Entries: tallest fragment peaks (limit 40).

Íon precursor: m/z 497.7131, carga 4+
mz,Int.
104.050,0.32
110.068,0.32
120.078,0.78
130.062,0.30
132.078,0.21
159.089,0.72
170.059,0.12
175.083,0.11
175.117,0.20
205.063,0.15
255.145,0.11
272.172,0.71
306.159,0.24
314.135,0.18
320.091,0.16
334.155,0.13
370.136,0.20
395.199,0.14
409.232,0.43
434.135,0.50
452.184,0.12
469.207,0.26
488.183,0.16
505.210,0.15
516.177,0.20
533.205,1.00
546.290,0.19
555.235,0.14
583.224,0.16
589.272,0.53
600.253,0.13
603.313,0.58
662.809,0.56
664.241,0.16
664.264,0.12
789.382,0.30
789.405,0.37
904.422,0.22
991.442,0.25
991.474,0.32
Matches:
1) M(ox)GDNVMFWSDWGHHPR, confident, 99%
Modified residues: oxidation on M1
Elemental formula: C88H118N26O24S2
Precursor mass error: -1.0 ppm
Matched intensity: 77%
Cleavages seen: 14 of 15
What each peak is: 110.07 = H immonium; 120.08 = F immonium; 159.09 = W immonium; 175.12 = y1; 205.06 = b2; 255.15 = y2-NH3; 272.17 = y2; 306.16 = internal-FW-CO; 320.09 = b3; 334.16 = internal-FW; 370.14 = b4-CH4SO; 395.20 = y6 2+; 409.23 = y3; 434.14 = b4; 469.21 = b5-CH4SO; 505.21 = a5; 516.18 = b5-NH3; 533.21 = b5; 546.29 = y4; 589.27 = y9 2+; 603.31 = y5; 662.81 = y10 2+; 664.24 = b6; 789.38 = y6; 904.42 = y7; 991.44 = y8

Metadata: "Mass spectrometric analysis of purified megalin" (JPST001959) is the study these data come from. Derived from Rattus rattus. Sample details: extract: purified megalin with co-purified proteins. Digestion protease: trypsin. Tandem mass spectra were obtained on TripleTOF 5600.